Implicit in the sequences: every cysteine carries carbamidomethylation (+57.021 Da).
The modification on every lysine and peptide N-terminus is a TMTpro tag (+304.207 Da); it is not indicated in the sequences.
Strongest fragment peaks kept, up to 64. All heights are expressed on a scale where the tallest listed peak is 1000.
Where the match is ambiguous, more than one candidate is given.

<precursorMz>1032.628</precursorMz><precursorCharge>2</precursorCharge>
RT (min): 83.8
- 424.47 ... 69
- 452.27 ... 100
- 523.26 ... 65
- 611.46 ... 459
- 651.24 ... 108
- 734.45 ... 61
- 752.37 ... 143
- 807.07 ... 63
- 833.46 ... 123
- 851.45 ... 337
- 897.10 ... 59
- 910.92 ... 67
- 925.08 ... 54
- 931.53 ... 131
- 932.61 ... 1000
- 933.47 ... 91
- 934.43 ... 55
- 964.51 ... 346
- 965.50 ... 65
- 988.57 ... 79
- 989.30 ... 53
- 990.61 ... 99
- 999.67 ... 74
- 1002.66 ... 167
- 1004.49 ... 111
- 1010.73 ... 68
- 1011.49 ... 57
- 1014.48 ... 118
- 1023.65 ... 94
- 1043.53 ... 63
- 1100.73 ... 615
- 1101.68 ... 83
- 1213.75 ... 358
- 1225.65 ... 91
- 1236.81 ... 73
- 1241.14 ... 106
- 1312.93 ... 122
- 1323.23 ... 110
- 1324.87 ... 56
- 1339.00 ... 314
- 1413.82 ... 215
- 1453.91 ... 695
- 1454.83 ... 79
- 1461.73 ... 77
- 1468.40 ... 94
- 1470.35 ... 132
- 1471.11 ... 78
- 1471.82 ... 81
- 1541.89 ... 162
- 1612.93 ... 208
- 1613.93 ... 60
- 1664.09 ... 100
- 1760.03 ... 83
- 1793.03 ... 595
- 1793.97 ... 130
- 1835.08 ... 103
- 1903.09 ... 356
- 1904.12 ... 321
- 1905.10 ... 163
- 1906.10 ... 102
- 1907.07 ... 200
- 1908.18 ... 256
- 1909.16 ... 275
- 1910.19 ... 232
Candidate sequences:
#1 FAQTVIGKPIEPR - 0.99
Mods: only the fixed ones
Formula: C83[13C]14H160N20[15N]4O24
Cleavages seen: 10 of 12
From protein: Peroxisomal bifunctional enzyme (Ehhadh, Q9DBM2)
Location: 182-194
Protein's organism: Mus musculus
Peak assignments: b1 at 452.27 | b2 at 523.26 | y5 at 611.46 | b3 at 651.24 | b4-H2O at 734.45 | b4 at 752.37 | y12 2+ at 807.07 | b5-H2O at 833.46 | b5 at 851.45 | b11 2+ at 897.10 | b6 at 964.51 | b6 isotope at 965.50 | b7-NH3 at 1004.49 | precursor-H2O 2+ at 1023.65 | y6 at 1043.53 | y7 at 1100.73 | y7 isotope at 1101.68 | y8 at 1213.75 | y9 at 1312.93 | y10 at 1413.82 | b8 at 1453.91 | b8 isotope at 1454.83 | y11 at 1541.89 | y12 at 1612.93 | y12 isotope at 1613.93 | b10 at 1664.09 | b11 at 1793.03 | b11 isotope at 1793.97

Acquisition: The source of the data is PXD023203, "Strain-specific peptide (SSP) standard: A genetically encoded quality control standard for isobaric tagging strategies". Sample from Mus musculus. Recorded for this sample: material: liver; mixed channels: liver from 8 mouse strains (129S1/SvImJ, A/J, C57BL/6J, CAST/EiJ, NOD/ShiLtJ, NZO/HlLtJ, PWK/PhJ, WSB/EiJ). Protein digestion was performed with trypsin. How were the spectra acquired? On Orbitrap Eclipse, using CID. Fragment tolerance: 0.5 m/z.